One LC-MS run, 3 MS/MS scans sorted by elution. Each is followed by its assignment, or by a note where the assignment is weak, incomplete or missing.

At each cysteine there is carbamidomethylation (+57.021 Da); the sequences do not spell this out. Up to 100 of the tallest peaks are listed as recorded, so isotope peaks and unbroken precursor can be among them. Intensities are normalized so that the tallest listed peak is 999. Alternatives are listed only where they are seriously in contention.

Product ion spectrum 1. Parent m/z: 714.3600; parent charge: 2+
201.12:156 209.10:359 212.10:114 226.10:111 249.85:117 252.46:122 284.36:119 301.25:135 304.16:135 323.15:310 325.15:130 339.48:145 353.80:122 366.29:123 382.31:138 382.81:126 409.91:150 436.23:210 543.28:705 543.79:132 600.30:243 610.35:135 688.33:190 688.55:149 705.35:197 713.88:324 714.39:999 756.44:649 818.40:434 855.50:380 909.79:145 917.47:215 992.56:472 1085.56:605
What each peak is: y9^2 = 543.28; y9 = 1085.56; y6 = 818.40; y10^2 = 600.30; y7 = 917.47; parent-18^2 = 705.35; a2 = 201.12; y2 = 304.16; y9^2 isotope = 543.79; b3-18 = 325.15
Possible sequences:
1. EVNPAVKQEEER | probable

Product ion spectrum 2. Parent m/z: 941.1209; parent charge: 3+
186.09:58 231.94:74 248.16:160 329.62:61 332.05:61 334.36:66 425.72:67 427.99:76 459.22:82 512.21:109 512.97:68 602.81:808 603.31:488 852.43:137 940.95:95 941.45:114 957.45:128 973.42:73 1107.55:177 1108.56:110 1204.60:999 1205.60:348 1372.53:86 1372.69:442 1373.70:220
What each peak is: y12 = 1204.60; y12^2 = 602.81; y12^2 isotope = 603.31; y14 = 1372.69; y12 isotope = 1205.60; y14 isotope = 1373.70; y11 = 1107.55; y2 = 248.16; y8 = 852.43; y11 isotope = 1108.56; b6-18 = 512.21; int(AN) = 186.09
Possible sequences:
1. EGSANAAATFAATTGQPAPPSATTTATETK | uncertain

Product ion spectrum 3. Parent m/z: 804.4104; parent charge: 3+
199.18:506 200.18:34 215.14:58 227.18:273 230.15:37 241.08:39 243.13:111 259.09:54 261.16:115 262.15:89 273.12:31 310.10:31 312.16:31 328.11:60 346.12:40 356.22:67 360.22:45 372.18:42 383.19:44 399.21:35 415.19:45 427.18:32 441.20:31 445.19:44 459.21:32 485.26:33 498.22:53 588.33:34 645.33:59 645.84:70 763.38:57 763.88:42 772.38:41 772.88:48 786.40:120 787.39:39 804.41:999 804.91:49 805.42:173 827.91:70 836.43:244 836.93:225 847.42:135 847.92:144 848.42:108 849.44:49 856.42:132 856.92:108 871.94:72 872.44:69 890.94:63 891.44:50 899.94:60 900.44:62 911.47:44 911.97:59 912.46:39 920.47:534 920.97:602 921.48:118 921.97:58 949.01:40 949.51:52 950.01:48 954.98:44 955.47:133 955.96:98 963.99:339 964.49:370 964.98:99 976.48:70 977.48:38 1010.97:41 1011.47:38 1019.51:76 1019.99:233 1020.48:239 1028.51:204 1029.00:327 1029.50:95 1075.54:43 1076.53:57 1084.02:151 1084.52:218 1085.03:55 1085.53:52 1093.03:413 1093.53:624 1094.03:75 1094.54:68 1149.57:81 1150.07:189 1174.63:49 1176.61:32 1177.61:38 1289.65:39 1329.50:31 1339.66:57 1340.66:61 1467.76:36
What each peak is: parent^3 = 804.41; y19^2 isotope = 1093.53; y16^2 isotope = 920.97; y16^2 = 920.47; a2 = 199.18; y19^2 = 1093.03; y17^2 isotope = 964.49; y17^2 = 963.99; b2 = 227.18; y14^2 = 836.43; y18-17^2 = 1019.99; y14^2 isotope = 836.93; y19-18^2 isotope = 1084.52; y18^2 = 1028.51; y20^2 isotope = 1150.07; y19-18^2 = 1084.02; y17-17^2 = 955.47; y16^2 2nd isotope = 921.48; int(LE) = 243.13; y17^2 2nd isotope = 964.98; y20^2 = 1149.57; y18-18^2 = 1019.51; y19^2 2nd isotope = 1094.03; y15^2 = 871.94; y14-17^2 = 827.91; y10^2 isotope = 645.84; y15^2 isotope = 872.44; y19^2 3rd isotope = 1094.54; b3 = 356.22; int(EES-18) = 328.11; y16-18^2 isotope = 911.97; y10^2 = 645.33; y16^2 3rd isotope = 921.97; int(LE-28) = 215.14; y19-18^2 2nd isotope = 1085.03; int(EE) = 259.09; int(PGLDD) = 498.22; y19-18^2 3rd isotope = 1085.53; y9 = 1174.63; y17-18^2 = 954.98; int(PGLD) = 383.19; y16-18^2 = 911.47; b19^2 = 1075.54; int(LEE) = 372.18; int(EES) = 346.12; y16-18^2 2nd isotope = 912.46; int(EE-18) = 241.08; y10 = 1289.65; a2 isotope = 200.18; b4 = 485.26; int(LEES) = 459.21
Possible sequences:
1. ILEESPAPGLDDATRRELWDK | secure

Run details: Derived from Thermochaetoides thermophila. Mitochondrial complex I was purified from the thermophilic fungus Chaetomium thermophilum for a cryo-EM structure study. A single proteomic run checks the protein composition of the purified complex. Conditions of this sample: material: purified mitochondrial complex I. The proteins were cleaved with trypsin. How were the spectra acquired? On Orbitrap Fusion Lumos, using HCD.